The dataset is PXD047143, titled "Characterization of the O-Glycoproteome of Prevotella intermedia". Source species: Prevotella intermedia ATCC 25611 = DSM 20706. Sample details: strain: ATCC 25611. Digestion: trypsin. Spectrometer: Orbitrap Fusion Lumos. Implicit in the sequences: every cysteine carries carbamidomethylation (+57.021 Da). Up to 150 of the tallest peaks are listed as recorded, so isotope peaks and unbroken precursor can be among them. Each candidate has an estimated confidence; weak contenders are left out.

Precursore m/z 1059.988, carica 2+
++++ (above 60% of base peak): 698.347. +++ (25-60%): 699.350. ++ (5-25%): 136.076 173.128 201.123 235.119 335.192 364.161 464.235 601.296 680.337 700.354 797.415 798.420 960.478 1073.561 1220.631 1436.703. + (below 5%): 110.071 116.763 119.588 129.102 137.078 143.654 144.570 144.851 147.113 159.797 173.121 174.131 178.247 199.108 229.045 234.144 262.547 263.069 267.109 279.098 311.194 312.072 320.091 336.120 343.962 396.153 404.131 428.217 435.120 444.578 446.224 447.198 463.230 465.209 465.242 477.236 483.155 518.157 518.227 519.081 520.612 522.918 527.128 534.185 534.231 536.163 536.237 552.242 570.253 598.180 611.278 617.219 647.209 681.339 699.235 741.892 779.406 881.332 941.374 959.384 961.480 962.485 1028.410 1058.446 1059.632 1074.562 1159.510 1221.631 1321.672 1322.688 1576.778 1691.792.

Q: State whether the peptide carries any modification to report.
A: Yes; oxidation on M6.

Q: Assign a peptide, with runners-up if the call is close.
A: SIYDGM(+15.99)DTFLYVPHETSK (0.99)

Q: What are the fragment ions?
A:
- 698.347: y6
- 699.350: y6 13C
- 173.128: a2
- 960.478: y8
- 797.415: y7
- 136.076: imm Y
- 680.337: y6-18
- 235.119: internal PH
- 1073.561: y9
- 464.235: y4
- 601.296: y5
- 201.123: b2
- 1220.631: y10
- 335.192: y3
- 364.161: internal PHE
- 700.354: y6 13C2
- 1436.703: y12
- 798.420: y7 13C
- 1321.672: y11
- 1074.562: y9 13C
- 961.480: y8 13C
- 320.091: internal DGM(+15.99)
- 465.209: internal PHET
- 234.144: y2
- 446.224: y4-18
- 681.339: y6-18 13C
- 336.120: internal YDG
- 279.098: internal YD
- 1221.631: y10 13C
- 552.242: internal PHETS
- 779.406: y7-18
- 147.113: y1
- 267.109: internal HE
- 962.485: y8 13C2
- 483.155: internal YDGM(+15.99)
- 1028.410: b9-18
- 477.236: internal DTFL
- 881.332: b8-18
- 435.120: internal DGM(+15.99)D
- 263.069: internal M(+15.99)D
- 518.227: b5-18
- 463.230: internal VPHE
- 110.071: imm H
- 137.078: imm Y 13C
- 1691.792: y15-64
- 465.242: y4 13C
- 174.131: a2 13C
- 536.237: b5
- 129.102: y1-18